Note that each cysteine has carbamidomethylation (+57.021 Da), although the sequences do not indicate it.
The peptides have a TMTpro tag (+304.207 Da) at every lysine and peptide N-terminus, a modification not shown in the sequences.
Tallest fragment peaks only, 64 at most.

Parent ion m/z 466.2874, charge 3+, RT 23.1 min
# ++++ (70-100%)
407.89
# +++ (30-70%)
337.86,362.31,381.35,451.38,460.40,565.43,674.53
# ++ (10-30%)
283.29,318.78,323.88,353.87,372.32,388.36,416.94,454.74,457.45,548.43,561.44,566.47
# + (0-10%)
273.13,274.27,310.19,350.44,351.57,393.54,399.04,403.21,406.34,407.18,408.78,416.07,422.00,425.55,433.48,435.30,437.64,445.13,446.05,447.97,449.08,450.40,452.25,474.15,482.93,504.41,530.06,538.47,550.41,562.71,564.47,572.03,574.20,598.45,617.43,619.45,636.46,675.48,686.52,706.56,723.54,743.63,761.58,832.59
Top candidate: AQGISANK
Certainty: 0.99
Competing matches: none in contention
Modified residues: only the fixed ones | Calculated monoisotopic mass: 1395.8331 Da | Explained intensity: 69% | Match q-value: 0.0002 | Neutral mass: 1395.840 Da
Explained peaks:
* 451.38 = y_1
* 565.43 = y_2
* 283.29 = y_2++
* 636.46 = y_3
* 318.78 = y_3++
* 723.54 = y_4
* 362.31 = y_4++
* 504.41 = b_2
* 561.44 = b_3
* 674.53 = b_4
* 337.86 = b_4++
* 761.58 = b_5
* 381.35 = b_5++
* 832.59 = b_6
* 416.94 = b_6++
* 474.15 = b_7++
* 548.43 = y_2-NH3
* 372.32 = b_5-H2O++
* 407.89 = b_6-H2O++
* 460.40 = p-H2O+++
* 452.25 = y_1 isotope
* 566.47 = y_2 isotope
* 675.48 = b_4 isotope

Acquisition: The origin of the sample is Homo sapiens. The study maps protein targets of stereochemically defined, alkyne-tagged tryptoline acrylamide electrophiles (stereoprobes) in human cancer cells. It combines protein-directed and cysteine-directed activity-based protein profiling of compound-treated cells. Each run appears to combine several compound treatments in one multiplexed sample. Human cancer cells treated with alkynylated stereoprobes; labelled proteins enriched and analysed by multiplexed chemoproteomic LC-MS/MS on Orbitrap Fusion/Eclipse. Enzyme used for proteolysis: trypsin. MS/MS fragmentation: CID. Fragments were measured at unit resolution, so match them within 0.5 m/z.